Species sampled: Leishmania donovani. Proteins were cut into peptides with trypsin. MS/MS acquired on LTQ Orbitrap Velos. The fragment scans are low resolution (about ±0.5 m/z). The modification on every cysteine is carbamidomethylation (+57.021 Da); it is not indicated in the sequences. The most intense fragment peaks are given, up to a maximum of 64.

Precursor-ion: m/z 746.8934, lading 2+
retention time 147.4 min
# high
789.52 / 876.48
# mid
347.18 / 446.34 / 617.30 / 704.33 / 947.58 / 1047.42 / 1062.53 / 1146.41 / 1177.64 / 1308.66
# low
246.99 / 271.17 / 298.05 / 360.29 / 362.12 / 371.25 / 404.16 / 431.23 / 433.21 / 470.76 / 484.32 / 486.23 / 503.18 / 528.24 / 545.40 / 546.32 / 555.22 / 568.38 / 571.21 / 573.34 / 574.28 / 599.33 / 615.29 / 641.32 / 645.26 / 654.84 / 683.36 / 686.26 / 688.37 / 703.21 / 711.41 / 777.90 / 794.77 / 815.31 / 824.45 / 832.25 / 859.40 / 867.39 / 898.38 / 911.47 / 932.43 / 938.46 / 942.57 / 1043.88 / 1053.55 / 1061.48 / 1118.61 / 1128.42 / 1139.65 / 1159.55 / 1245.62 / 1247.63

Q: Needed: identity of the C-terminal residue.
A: Lysine [K].

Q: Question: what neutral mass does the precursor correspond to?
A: 1491.772 Da, the result of (m/z minus 1.00728) times 2.

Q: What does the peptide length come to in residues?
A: Peptide length = 14 residues.

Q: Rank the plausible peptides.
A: {"ALMDDASPFVVVTK": "99%"}

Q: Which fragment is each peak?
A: 347.18 y3, 431.23 b4, 446.34 y4, 528.24 b5-H2O, 545.40 y5, 546.32 b5, 599.33 b6-H2O, 617.30 b6, 654.84 y12²⁺, 686.26 b7-H2O, 704.33 b7, 711.41 y13²⁺, 789.52 y7, 876.48 y8, 947.58 y9, 1047.42 b10, 1062.53 y10, 1118.61 a11, 1146.41 b11, 1159.55 y11-H2O, 1177.64 y11, 1245.62 b12, 1308.66 y12

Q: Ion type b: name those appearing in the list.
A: b4, b5, b6, b7, b10, b11 and b12.

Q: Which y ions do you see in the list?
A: y3, y4, y5, y7, y8, y9, y10, y11, y12 and y13.